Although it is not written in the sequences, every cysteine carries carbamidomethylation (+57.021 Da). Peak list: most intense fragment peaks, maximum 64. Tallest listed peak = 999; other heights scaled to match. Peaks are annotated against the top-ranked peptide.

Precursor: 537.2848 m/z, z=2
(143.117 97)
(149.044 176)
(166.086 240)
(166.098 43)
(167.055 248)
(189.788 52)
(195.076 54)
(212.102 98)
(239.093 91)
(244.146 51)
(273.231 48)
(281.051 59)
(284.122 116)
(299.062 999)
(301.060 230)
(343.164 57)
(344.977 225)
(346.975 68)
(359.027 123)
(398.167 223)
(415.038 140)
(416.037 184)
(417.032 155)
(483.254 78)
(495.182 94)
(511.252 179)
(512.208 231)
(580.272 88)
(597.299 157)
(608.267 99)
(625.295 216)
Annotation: y1 at 166.086 | b2-NH3 at 195.076 | b2 at 212.102 | PAD internal at 284.122 | b4 at 398.167 | b5-NH3 at 495.182 | PADNI internal at 511.252 | b5 at 512.208 | a6 at 597.299 | b6-NH3 at 608.267 | b6 at 625.295
Sequence: NPADNIIGLF 99%
Precursor error: -0.2 ppm; Intensity explained: 35%; Bonds covered: 5 of 9; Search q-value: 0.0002; Protein's organism: Madurella mycetomatis; Specificity: one end was not made by the enzyme; Stretches of unproven order: N1-P2, A3-D4, I7-L9

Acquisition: The origin of the sample is Madurella mycetomatis. Conditions of this sample: strain: MM55; material: mycelia; treatment: iron limitation; time: 7 days; medium: iron-deplete yeast nitrogen base with glucose and glutamine, pH 6.5; extract: SDS lysate, FASP tryptic digest. Proteins were proteolysed with trypsin. Spectra were recorded on Q Exactive using HCD fragmentation.